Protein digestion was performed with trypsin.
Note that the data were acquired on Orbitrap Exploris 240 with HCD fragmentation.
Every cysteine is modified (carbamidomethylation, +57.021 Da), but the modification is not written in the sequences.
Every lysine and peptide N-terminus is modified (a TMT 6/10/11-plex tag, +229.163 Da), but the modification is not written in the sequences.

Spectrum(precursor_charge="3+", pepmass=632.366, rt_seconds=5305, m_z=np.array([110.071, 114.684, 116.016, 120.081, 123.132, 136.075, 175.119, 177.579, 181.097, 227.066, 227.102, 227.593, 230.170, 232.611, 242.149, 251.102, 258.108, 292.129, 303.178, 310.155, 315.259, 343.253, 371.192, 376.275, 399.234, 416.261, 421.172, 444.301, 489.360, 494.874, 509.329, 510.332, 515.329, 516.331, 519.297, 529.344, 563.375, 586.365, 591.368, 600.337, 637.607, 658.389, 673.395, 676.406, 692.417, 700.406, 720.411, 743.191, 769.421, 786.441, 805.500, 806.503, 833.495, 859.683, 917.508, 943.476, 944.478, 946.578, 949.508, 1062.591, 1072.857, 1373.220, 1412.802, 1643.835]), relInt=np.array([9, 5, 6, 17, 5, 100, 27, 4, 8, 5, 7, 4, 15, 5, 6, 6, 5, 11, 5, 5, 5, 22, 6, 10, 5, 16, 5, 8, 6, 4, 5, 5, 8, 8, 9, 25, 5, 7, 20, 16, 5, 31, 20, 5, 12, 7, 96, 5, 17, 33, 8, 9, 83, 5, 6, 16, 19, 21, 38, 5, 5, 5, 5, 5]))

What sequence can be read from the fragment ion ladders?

Precursor m/z = 632.366, charge = 3+, neutral mass = 1894.076 Da.

From the C-terminus, the y series, with water plus one proton (19.018) as its origin:
y1 175.119: +156.101 = R
y2 303.178: +128.059 = Q
y3 416.261: +113.083 = L/I
y4 529.344: +113.083 = L/I
y5 658.389: +129.045 = E
y6 786.441: +128.052 = Q
y7 949.508: +163.067 = Y
y8 1062.591: +113.083 = L/I
The last y ion falls 832.49 short of MH+, which corresponds to an open gap

For the b series, read from the N-terminus and start from a proton (1.007):
b1 343.253: +342.246 = L/I with the terminal +229.16
b2 444.301: +101.048 = T
b3 591.368: +147.067 = F
b4 720.411: +129.043 = E
b5 833.495: +113.084 = L/I
b6 946.578: +113.083 = L/I

Sequence matched: ITFELIYQELLQR (theoretical mass 1894.077 Da). The ladders do not distinguish L from I.

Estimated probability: 0.99
Peak labels:
- 120.081: imm(F)
- 136.075: imm(Y)
- 175.119: y1
- 230.170: cleaved tag
- 242.149: internal-LQ
- 258.108: internal-QE
- 292.129: internal-YQ
- 303.178: y2
- 315.259: a1
- 343.253: b1
- 371.192: internal-QEL
- 399.234: y3-NH3
- 416.261: y3
- 421.172: internal-YQE
- 444.301: b2
- 529.344: y4
- 563.375: a3
- 591.368: b3
- 658.389: y5
- 692.417: a4
- 720.411: b4
- 769.421: y6-NH3
- 786.441: y6
- 805.500: a5
- 806.503: a5 isotope
- 833.495: b5
- 946.578: b6
- 949.508: y7
- 1062.591: y8
Looks chimeric with: LPCVEDYLSAILNR, 3+, precursor 631.34. Ions: y4 515.329, y5 586.365, b3 600.337, y6 673.395, b6 943.476